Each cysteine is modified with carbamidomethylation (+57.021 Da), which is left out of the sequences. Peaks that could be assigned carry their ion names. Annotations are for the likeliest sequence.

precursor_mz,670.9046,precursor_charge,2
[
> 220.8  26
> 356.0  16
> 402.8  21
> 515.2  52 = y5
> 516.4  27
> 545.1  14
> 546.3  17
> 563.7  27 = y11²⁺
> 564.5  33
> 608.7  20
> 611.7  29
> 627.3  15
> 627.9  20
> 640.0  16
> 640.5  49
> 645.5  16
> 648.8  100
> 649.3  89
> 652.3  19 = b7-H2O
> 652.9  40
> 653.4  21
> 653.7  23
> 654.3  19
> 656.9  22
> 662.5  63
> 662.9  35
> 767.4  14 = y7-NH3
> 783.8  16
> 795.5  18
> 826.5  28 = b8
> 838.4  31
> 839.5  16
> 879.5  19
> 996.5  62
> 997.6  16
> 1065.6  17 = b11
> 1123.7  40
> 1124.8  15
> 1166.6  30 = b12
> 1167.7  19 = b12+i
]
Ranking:
* TLLGTALRPAATR	90%
Elemental formula: C58H105N19O17 | Mass error: +0.8 ppm | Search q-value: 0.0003 | Observed mass: 1339.795 Da

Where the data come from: Sample organism: Escherichia coli. Recorded for this sample: material: cells. enzyme=trypsin. Acquisition was done on LTQ Orbitrap Elite. Low-resolution MS/MS; allow 0.5 m/z on fragment masses.